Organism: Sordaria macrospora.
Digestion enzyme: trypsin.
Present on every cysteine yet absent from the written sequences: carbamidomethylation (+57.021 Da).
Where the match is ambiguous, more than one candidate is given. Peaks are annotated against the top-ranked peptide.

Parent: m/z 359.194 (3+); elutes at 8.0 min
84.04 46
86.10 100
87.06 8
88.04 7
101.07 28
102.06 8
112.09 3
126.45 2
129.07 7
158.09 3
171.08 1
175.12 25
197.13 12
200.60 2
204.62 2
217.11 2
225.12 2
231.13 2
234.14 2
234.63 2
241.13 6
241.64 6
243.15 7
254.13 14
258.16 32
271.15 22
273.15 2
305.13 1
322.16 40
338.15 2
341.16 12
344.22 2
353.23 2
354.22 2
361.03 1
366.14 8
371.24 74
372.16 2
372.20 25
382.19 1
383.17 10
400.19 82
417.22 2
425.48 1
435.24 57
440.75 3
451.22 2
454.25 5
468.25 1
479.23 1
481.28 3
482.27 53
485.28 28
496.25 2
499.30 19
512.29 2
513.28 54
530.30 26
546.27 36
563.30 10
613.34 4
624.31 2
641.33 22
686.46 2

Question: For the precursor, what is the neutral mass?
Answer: It comes to 1074.560 Da, via (m/z − 1.00728) × 3.

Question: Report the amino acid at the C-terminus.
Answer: It is arginine (R).

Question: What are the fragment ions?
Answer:
84.04: E-H2O immonium
86.10: L/I immonium
87.06: a1
101.07: Q immonium
102.06: E immonium
112.09: R-NH3 immonium
158.09: y1-NH3
175.12: y1
200.60: b3++
254.13: b2-NH3
258.16: y2-CH4SO
271.15: b2
305.13: y2-NH3
322.16: y2
371.24: y3-CH4SO
372.20: a3
382.19: b3-H2O
383.17: b3-NH3
400.19: b3
417.22: y3-H2O
435.24: y3
485.28: a4
496.25: b4-NH3
499.30: y4-CH4SO
513.28: b4
546.27: y4-NH3
563.30: y4
613.34: a5
624.31: b5-NH3
641.33: b5

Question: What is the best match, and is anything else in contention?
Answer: NRELQIM[Oxidation]R - 0.99

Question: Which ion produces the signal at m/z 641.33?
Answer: m/z 641.33 is due to b5, that is, the first 5 residues (NRELQ), charge 1+.

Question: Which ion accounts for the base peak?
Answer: m/z 86.10: L/I immonium, the immonium ion of leucine or isoleucine.

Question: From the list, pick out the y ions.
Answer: y1, y2, y3 and y4.

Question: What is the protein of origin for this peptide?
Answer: Protein kinase domain-containing protein (SMACR_04408, A0A8S8ZN98), residues 74 to 81.